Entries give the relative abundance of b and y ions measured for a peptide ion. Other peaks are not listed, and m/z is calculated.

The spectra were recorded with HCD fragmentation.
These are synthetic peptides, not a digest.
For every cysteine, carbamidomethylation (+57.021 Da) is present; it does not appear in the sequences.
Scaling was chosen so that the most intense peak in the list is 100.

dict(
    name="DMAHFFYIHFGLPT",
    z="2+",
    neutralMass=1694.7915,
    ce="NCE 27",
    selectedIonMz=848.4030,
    mz_values=[217.118, 247.075, 330.202, 455.171, 581.761, 602.239, 655.295, 671.351, 683.805, 689.851, 725.369, 740.348, 749.308, 788.874, 912.371, 947.499, 1025.455, 1094.567, 1162.514, 1241.635, 1366.604, 1479.688],
    intensity_values=[100, 7, 5, 23, 27, 15, 15, 9, 80, 13, 7, 70, 11, 5, 17, 6, 31, 14, 13, 13, 8, 28],
    assignment=["y2", "b2", "y3", "b4", "b9^2", "b5", "b10^2", "y6", "b11^2", "y11^2", "y12^2", "b12^2", "b6", "b13^2", "b7", "y8", "b8", "y9", "b9", "y10", "b11", "b12"]
)

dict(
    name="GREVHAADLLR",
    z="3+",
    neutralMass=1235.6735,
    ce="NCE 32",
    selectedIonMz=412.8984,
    mz_values=[175.119, 214.130, 288.203, 290.154, 294.179, 325.672, 343.172, 361.191, 398.227, 401.287, 418.704, 442.241, 447.761, 475.246, 512.283, 516.314, 531.788, 579.300, 587.351, 650.337, 658.388, 795.447, 836.401, 949.485],
    intensity_values=[33, 5, 8, 100, 1, 25, 27, 7, 10, 51, 35, 69, 2, 2, 1, 47, 1, 27, 75, 1, 75, 2, 5, 1],
    assignment=["y1", "b2", "y2", "b5^2", "y5^2", "b6^2", "b3", "b7^2", "y7^2", "y3", "b8^2", "b4", "y8^2", "b9^2", "y9^2", "y4", "b10^2", "b5", "y5", "b6", "y6", "y7", "b8", "b9"]
)

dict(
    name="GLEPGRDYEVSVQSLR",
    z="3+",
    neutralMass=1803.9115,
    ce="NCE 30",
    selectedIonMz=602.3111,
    mz_values=[171.113, 175.119, 288.203, 300.155, 375.235, 503.294, 509.235, 689.394, 704.863, 753.389, 788.462, 817.910, 1017.464],
    intensity_values=[19, 10, 2, 4, 5, 18, 3, 26, 4, 100, 9, 19, 9],
    assignment=["b2", "y1", "y2", "b3", "y3", "y4", "b9^2", "y6", "y12^2", "y13^2", "y7", "y14^2", "b9"]
)

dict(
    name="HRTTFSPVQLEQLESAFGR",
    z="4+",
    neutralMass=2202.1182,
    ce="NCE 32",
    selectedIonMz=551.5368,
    mz_values=[175.119, 215.115, 232.140, 294.167, 309.500, 352.186, 365.685, 379.209, 389.880, 390.206, 414.212, 432.895, 450.246, 454.235, 463.746, 496.263, 527.775, 537.278, 575.299, 584.317, 643.331, 648.838, 666.321, 712.868, 730.363, 769.410, 779.405, 907.463, 926.484, 1036.506, 1054.543, 1167.627, 1296.670],
    intensity_values=[8, 2, 9, 2, 1, 6, 10, 21, 3, 1, 16, 2, 22, 1, 35, 2, 100, 64, 4, 37, 5, 23, 66, 30, 16, 7, 32, 19, 21, 4, 10, 3, 3],
    assignment=["y1", "b5^3", "y2", "b2", "b8^3", "b9^3", "b6^2", "y3", "b10^3", "y7^2", "b7^2", "b11^3", "y4", "y8^2", "b8^2", "b4", "b9^2", "y5", "y10^2", "b10^2", "b5", "b11^2", "y6", "b12^2", "b6", "b13^2", "y7", "y8", "b8", "y9", "b9", "b10", "b11"]
)

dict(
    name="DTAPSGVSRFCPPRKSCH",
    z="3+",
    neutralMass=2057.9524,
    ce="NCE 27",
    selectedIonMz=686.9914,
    mz_values=[156.077, 217.082, 288.119, 686.819, 687.336, 794.385, 837.901, 886.428, 921.946, 952.449],
    intensity_values=[8, 3, 1, 31, 100, 2, 3, 24, 4, 1],
    assignment=["y1", "b2", "b3", "b13^2", "y5", "y13^2", "y14^2", "y15^2", "y16^2", "b17^2"]
)

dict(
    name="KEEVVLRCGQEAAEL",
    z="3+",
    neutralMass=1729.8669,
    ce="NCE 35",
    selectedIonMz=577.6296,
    mz_values=[132.102, 258.145, 261.145, 293.166, 332.182, 387.187, 403.219, 427.758, 486.256, 507.774, 536.284, 585.324, 600.314, 664.835, 672.851, 698.408, 700.354, 735.872, 800.393, 854.509, 1014.540, 1199.620],
    intensity_values=[100, 10, 8, 1, 2, 9, 1, 3, 11, 2, 6, 8, 29, 58, 1, 3, 50, 26, 8, 3, 2, 1],
    assignment=["y1", "b2", "y2", "b5^2", "y3", "b3", "y4", "b7^2", "b4", "b8^2", "b9^2", "b5", "b10^2", "b11^2", "y12^2", "b6", "b12^2", "b13^2", "b14^2", "b7", "b8", "b10"]
)

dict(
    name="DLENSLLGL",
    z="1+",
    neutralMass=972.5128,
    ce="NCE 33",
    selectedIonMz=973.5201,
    mz_values=[189.123, 229.118, 302.207, 358.161, 472.204, 559.236, 672.320],
    intensity_values=[5, 76, 15, 76, 24, 100, 19],
    assignment=["y2", "b2", "y3", "b3", "b4", "b5", "b6"]
)